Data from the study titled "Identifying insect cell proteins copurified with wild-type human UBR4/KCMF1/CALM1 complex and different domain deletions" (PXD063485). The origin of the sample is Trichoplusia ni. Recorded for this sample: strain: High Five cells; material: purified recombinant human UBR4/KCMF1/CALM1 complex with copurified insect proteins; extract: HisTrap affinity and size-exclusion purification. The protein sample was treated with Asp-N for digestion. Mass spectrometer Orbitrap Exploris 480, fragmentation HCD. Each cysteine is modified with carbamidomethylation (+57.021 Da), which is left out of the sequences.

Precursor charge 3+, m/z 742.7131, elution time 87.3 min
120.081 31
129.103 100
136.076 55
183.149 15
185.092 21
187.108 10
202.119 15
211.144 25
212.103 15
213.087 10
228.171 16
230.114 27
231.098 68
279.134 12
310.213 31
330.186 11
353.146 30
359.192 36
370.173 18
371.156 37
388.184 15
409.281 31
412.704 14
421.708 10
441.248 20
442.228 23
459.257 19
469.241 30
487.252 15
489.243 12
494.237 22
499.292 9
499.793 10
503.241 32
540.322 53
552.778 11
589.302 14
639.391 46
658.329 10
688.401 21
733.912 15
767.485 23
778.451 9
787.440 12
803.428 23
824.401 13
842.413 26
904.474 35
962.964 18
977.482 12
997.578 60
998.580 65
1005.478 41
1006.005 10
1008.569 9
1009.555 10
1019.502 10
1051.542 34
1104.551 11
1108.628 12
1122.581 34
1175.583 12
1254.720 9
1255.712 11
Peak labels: immonium F at 120.081, immonium Y at 136.076, b8-H2O++ at 412.704, b8++ at 421.708, b9-H2O++ at 494.237, b9++ at 503.241, b10++ at 552.778, b6 at 658.329, y6 at 688.401, y7 at 803.428, b8-H2O at 824.401, b8 at 842.413, y8 at 904.474, b17++ at 962.964, a9 at 977.482, b9 at 1005.478, b18++ at 1019.502, y9 at 1051.542, b10 at 1104.551, y10 at 1122.581, b11 at 1175.583
Best hit: QGNRTTPSYVAFTDTERLIG
Estimated probability: 99%
Mods: none; Elemental formula: C96H152N28O33; Calculated monoisotopic mass: 2225.1077 Da; Precursor error: +4.4 ppm; Share of listed intensity explained: 31%; Backbone bonds with an ion: 10 of 19; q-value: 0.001; Cleavage: one end was not made by the enzyme